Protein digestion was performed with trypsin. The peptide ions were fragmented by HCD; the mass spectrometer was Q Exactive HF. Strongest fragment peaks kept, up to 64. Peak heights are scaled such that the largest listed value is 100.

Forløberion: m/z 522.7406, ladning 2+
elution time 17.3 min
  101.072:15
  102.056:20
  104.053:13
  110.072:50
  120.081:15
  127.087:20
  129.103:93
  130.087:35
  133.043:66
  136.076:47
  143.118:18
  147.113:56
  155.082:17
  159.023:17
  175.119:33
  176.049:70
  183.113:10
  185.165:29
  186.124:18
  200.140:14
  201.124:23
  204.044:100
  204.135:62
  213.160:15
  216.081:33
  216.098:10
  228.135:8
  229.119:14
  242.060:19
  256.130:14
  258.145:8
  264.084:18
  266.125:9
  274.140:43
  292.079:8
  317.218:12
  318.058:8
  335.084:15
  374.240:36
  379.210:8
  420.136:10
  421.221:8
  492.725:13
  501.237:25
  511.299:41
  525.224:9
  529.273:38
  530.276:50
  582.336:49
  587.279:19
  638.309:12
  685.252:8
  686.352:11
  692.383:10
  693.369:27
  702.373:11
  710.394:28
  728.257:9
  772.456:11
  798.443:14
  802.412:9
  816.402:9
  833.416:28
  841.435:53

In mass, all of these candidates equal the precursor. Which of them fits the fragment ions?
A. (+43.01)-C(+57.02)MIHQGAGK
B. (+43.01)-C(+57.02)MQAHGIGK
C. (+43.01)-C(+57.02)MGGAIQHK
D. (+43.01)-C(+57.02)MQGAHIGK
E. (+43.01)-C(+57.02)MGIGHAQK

Chosen: B ((+43.01)-C(+57.02)MQAHGIGK). Matched b and y ions by option: 7 for A, 12 for B, 6 for C, 10 for D and 6 for E.

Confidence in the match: highly likely
Annotated peaks:
  101.072 imm(Q)
  104.053 imm(M)
  110.072 imm(H)
  129.103 y(1)-H2O
  130.087 y(1)-NH3
  133.043 imm(C(cam))
  147.113 y(1)
  176.049 a(1)
  186.124 y(2)-H2O
  204.044 b(1)
  204.135 y(2)
  228.135 GIG internal
  266.125 AHG internal
  317.218 y(3)
  335.084 b(2)
  374.240 y(4)
  379.210 AHGI internal
  421.221 y(8)^2
  511.299 y(5)
  582.336 y(6)
  693.369 y(7)-NH3
  710.394 y(7)
  728.257 b(6)
  841.435 y(8)